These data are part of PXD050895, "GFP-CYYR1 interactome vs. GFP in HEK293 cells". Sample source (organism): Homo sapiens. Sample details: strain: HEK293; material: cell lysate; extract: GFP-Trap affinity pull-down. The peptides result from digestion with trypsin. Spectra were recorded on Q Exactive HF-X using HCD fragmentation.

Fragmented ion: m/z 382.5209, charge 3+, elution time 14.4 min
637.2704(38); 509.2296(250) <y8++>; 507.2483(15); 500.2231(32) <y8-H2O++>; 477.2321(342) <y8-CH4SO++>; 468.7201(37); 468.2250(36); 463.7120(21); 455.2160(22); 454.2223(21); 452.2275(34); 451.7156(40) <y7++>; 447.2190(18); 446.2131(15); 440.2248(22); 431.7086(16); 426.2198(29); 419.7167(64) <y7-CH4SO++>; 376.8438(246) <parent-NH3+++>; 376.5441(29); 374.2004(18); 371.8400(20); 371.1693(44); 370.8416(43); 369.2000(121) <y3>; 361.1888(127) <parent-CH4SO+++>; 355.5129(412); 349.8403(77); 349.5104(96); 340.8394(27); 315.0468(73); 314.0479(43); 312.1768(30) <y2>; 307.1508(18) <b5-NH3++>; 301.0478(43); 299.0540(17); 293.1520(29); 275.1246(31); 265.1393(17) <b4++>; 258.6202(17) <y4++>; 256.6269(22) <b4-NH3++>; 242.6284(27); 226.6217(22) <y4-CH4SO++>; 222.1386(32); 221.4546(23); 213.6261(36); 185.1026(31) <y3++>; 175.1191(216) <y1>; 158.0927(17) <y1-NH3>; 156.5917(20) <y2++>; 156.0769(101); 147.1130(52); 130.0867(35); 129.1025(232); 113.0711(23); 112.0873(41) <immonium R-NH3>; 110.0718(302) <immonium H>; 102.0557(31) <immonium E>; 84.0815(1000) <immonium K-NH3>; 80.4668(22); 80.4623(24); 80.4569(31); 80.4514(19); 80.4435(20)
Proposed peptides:
* KDRETM(+15.99)GHR (prob. 99%)
Theoretical neutral mass: 1144.5407 Da; Error: +0.1 ppm; Backbone bonds with an ion: 7 of 8; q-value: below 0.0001; Neutral mass: 1144.541 Da; Residues whose order the peaks leave open: R3-E4